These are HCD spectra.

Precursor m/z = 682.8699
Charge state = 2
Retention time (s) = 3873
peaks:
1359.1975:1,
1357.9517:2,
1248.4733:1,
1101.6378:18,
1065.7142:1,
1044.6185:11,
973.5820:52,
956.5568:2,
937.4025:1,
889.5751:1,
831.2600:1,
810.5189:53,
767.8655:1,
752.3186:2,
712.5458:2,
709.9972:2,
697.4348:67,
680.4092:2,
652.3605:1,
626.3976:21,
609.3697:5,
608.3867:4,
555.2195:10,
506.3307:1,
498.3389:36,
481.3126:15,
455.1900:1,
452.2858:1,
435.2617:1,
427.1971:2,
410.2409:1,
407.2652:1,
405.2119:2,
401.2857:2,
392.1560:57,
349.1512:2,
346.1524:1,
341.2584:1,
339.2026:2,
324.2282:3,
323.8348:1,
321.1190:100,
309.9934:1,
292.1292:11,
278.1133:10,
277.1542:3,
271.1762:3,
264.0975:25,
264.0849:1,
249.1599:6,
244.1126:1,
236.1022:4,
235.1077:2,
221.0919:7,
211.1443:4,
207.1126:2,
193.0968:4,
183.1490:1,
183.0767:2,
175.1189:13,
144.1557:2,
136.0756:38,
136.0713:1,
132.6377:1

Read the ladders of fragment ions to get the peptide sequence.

The precursor has m/z 682.8699 and charge 2+, which gives a neutral mass of 1363.725 Da.

From the C-terminus, the y series, with water plus one proton (19.018) as its origin:
y1 175.1189: +156.1011 = R
y3 401.2857: +226.1668 = possibly L/I + L/I
y4 498.3389: +97.0532 = P
y5 626.3976: +128.0587 = Q
y6 697.4348: +71.0372 = A
y7 810.5189: +113.0841 = L/I
y8 973.5820: +163.0631 = Y
y9 1044.6185: +71.0365 = A
y10 1101.6378: +57.0193 = G
Remaining mass between the last y ion and MH+: 263.09 = residues left unassigned

The b ladder begins at 1.007 (a proton) and is read from the N-terminus:
b? 264.0975: +263.0902 = residues left unassigned
b? 321.1190: +57.0215 = G
b? 392.1560: +71.0370 = A
b? 555.2195: +163.0635 = Y

So far the sequence reads {263.0902}GAYLAQP{226.1668}R, with masses in place of the unread parts. Each L may be isoleucine.

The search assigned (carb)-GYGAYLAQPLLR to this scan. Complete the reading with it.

(carb)-GY accounts for the 263.0902 gap (calc. 263.091).
LL accounts for the 226.1668 gap (calc. 226.168).
Whole peptide: calculated 1363.725 Da, measured 1363.725.

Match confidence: 99%
Peaks accounted for:
Imm-Y	136.0756
y1	175.1189
PL-CO internal	183.1490
YG-CO internal	193.0968
AY-CO internal	207.1126
PL internal	211.1443
YG internal	221.0919
AY internal	235.1077
a2	236.1022
YL-CO internal	249.1599
b2	264.0975
y2-NH3	271.1762
YL internal	277.1542
YGA internal	292.1292
b3	321.1190
PLL internal	324.2282
QPL internal	339.2026
b4	392.1560
y3	401.2857
GAYL internal	405.2119
LAQP internal	410.2409
QPLL internal	452.2858
YGAY internal	455.1900
y4-NH3	481.3126
y4	498.3389
b5	555.2195
y5-NH3	609.3697
y5	626.3976
y6-NH3	680.4092
y6	697.4348
y7	810.5189
y8-NH3	956.5568
y8	973.5820
y9	1044.6185
y10	1101.6378